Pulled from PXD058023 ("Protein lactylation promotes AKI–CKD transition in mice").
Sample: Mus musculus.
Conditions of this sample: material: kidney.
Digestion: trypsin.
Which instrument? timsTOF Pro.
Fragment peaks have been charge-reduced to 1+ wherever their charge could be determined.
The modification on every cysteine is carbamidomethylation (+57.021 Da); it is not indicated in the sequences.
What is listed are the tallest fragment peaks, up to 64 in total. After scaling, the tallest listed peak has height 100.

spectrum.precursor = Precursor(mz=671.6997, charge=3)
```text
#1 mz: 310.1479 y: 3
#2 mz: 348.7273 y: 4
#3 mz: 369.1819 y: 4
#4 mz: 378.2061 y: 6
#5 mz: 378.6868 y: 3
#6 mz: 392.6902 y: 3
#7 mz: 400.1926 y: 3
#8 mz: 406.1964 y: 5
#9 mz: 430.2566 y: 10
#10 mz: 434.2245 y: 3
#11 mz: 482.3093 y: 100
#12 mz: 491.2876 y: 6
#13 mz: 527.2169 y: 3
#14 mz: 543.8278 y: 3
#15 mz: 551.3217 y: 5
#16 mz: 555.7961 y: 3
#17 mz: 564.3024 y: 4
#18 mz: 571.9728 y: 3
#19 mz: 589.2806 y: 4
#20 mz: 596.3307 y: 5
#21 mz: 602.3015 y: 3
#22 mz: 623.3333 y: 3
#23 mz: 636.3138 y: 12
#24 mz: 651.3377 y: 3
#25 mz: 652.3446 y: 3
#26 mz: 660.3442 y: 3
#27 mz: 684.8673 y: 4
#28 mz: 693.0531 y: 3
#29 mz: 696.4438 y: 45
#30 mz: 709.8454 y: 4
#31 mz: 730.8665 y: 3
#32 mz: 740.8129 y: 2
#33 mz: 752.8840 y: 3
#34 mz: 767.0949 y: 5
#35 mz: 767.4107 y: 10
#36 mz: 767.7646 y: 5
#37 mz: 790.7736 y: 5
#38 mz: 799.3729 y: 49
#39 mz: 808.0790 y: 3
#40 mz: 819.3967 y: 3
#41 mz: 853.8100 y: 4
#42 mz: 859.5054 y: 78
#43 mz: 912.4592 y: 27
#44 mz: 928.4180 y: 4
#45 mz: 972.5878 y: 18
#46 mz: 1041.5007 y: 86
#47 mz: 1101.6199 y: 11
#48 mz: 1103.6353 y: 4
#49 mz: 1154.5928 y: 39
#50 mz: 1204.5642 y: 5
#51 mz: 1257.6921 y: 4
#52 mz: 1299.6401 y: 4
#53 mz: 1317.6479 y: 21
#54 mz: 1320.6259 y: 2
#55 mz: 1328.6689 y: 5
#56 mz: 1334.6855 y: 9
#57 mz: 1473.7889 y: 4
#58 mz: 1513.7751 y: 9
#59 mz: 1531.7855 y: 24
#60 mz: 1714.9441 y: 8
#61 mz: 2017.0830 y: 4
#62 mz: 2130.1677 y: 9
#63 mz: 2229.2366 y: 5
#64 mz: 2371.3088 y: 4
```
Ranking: {"ALHGEQYLELYK[hydroxyisobutyryl]PLPR": 0.40}
Precursor neutral mass: 2012.077 Da
Identified fragments:
482.31,y(4)
696.44,y(5)
348.73,y(5)^2+
859.51,y(6)
430.26,y(6)^2+
972.59,y(7)
1101.62,y(8)
551.32,y(8)^2+
636.31,b(6)
799.37,b(7)
400.19,b(7)^2+
912.46,b(8)
1041.50,b(9)
1154.59,b(10)
1317.65,b(11)
1531.79,b(12)
310.15,b(6)-17^2+
1299.64,b(11)-18
1513.78,b(12)-18
378.21,internal-YK[hydroxyisobutyryl]
406.20,internal-YLE
491.29,internal-LYK[hydroxyisobutyryl]